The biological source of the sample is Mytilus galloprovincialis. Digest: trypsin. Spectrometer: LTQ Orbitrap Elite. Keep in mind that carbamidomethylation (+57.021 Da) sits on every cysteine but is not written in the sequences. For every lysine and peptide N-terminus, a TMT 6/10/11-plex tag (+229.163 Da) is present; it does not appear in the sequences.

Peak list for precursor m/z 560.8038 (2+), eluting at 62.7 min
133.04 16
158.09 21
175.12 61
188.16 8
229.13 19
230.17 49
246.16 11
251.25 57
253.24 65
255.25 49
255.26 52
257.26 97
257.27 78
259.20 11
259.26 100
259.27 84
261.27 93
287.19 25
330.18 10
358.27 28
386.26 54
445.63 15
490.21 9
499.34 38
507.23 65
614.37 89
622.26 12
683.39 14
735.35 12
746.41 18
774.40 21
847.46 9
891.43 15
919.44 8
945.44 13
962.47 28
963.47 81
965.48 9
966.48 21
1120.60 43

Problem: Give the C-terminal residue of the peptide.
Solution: Arginine, i.e. R.

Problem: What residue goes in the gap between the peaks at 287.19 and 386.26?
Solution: Delta = 99.07; match: valine (V) (residue mass 99.07).

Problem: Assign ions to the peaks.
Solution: 175.12 (y1 +R); 246.16 (y2 +A); 507.23 (y4 +CT); 622.26 (y5 +D); 735.35 (y6 +I); 287.19 (b1 +G); 386.26 (b2 +V); 499.34 (b3 +I); 614.37 (b4 +D); 774.40 (b5 +C); 158.09 (y1-NH3); 229.13 (y2-NH3); 330.18 (y3-NH3); 490.21 (y4-NH3); 259.20 (a1); 358.27 (a2); 746.41 (a5); 1120.60 (p); 133.04 (immonium C(cam)); 230.17 (tag ion)

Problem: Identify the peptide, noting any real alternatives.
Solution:
1) GVIDCTAR, 0.99

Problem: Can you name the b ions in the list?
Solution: b1, b2, b3, b4 and b5.

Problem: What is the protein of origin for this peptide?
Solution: ADP/ATP translocase (MGAL_10B012675, A0A8B6GV47), residues 53 to 60.